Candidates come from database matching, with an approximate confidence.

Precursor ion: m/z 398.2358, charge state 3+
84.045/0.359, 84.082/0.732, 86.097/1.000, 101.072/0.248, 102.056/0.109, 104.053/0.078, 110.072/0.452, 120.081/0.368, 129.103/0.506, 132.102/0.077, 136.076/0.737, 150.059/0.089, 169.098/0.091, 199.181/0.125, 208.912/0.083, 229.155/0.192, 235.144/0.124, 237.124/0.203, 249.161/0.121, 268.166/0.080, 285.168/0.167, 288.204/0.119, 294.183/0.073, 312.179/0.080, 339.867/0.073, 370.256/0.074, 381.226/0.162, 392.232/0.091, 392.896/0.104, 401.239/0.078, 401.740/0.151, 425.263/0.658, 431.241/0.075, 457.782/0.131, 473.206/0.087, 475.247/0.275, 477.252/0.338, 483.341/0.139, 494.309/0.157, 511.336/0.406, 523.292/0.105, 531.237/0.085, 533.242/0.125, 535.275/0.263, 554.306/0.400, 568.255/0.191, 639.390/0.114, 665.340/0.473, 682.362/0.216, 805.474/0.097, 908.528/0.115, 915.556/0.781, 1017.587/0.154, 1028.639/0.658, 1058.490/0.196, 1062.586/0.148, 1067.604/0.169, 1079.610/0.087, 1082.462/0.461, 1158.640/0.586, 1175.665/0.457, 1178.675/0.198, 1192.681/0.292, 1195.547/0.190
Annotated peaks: 86.10 (L/I immonium) | 425.26 (y3) | 665.34 (y5-NH3) | 110.07 (H immonium) | 511.34 (b4) | 554.31 (y4) | 84.05 (E-H2O immonium) | 101.07 (a1) | 682.36 (y5) | 285.17 (b2) | 381.23 (b3-NH3) | 494.31 (b4-NH3) | 483.34 (a4) | 288.20 (y2) | 908.53 (y7) | 639.39 (b5) | 102.06 (E immonium) | 392.23 (p-H2O³⁺) | 132.10 (y1) | 370.26 (a3)
Hits:
1) QRLLQEHRL	99%
PTMs: none
Calculated mass: 1191.6836 Da
Explained intensity: 35%
Cleavages seen: 6 of 8
Protein: HAUS augmin-like complex subunit 4 (HAUS4, Q9H6D7)
Location: 246-254
Taxon: Homo sapiens
Residues whose order the peaks leave open: Q1-R2

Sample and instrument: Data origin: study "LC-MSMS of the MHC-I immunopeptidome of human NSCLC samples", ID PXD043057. Sample organism: Homo sapiens. Sample details: material: lung tumor tissue; clinical group: non-small cell lung carcinoma; extract: MHC class I immunoprecipitation (W6/32), eluted peptides. Proteolytic digestion was not part of the sample preparation. The instrument in this experiment was orbitrap.